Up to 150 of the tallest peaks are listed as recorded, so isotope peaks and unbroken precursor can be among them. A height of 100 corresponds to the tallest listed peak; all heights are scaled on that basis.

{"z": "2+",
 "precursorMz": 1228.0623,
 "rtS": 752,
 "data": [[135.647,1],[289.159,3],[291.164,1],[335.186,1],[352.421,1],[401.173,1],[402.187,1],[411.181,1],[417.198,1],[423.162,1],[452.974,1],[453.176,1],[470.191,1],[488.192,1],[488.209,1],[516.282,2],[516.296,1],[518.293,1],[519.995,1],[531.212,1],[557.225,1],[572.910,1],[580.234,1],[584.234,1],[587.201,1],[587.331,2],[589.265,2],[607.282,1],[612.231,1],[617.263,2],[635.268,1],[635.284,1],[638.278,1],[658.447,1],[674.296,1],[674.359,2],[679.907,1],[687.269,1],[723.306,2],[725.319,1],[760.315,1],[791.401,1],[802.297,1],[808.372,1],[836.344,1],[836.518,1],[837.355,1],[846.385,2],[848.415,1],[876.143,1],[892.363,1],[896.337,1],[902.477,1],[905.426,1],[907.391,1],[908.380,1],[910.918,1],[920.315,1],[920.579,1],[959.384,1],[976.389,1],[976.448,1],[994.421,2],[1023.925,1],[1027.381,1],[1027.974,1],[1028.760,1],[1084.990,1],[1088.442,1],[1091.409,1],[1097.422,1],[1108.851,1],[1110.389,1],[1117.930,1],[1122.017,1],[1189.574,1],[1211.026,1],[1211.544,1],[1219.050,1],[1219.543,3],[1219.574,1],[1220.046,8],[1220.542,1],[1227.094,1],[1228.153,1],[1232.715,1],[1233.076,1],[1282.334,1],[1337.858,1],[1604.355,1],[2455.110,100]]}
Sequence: SQANSFSNASNTGTLEGDSANLNR
Estimated confidence: probable
Mods: none; Formula: C97H155N33O42; Calculated mass: 2454.1007 Da; Share of listed intensity explained: 75%; Cleavages seen: 12 of 23; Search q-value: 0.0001; Protein match: Autophagy-related protein 21 (ATG21, Q02887)
Fragment assignments: y2 (289.16), y4 (516.28), y5 (587.33), y6 (674.36), y11 (1189.57), y18^2 (910.92), y20^2 (1027.97), y21^2 (1084.99), b4 (401.17), b5 (488.21), b6 (635.27), b8 (836.34), b9 (907.39), b10 (994.42), b5-H2O (470.19), b6-H2O (617.26), a6 (607.28), precursor-H2O^2 (1219.05), precursor-NH3^2 (1219.54), precursor (2455.11)

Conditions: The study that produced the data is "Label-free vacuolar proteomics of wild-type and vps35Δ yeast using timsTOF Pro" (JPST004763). This one is from Saccharomyces cerevisiae. Experimental condition: strain: BY4741; material: isolated vacuoles; genotype: vps35 deletion; time: stationary phase. Protease: trypsin. Instrument for these spectra: timsTOF Pro.